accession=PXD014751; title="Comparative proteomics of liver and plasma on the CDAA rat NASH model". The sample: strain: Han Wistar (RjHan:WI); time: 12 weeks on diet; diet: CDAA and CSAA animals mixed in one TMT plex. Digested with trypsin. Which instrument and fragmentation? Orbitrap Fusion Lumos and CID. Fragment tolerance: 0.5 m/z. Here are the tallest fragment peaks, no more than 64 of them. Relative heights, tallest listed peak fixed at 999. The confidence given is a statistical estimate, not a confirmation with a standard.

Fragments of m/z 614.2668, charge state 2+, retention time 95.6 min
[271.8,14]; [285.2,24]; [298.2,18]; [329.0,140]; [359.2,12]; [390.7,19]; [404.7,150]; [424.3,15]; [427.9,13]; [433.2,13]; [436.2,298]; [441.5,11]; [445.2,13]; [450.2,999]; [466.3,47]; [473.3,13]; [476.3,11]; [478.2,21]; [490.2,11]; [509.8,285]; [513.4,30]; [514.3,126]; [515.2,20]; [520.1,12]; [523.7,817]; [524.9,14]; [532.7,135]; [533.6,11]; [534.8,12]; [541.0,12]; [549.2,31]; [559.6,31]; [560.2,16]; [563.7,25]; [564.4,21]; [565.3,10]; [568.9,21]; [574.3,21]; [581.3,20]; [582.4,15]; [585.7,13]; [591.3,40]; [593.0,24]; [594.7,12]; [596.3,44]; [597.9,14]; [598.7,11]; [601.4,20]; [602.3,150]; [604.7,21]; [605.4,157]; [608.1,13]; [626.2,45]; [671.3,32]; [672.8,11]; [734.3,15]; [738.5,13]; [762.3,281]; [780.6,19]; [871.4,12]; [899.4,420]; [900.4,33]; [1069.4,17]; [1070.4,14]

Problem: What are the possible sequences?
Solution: (+229.16)-ENEC(+57.02)HFY
Confidence in the match: 0.99

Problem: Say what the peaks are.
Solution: 450.2 b5++, 523.7 b6++, 899.4 b5, 762.3 b4, 605.4 p-H2O++, 602.3 b3, 329.0 y2, 466.3 y3, 626.2 y4, 900.4 b5 isotope, 574.3 a3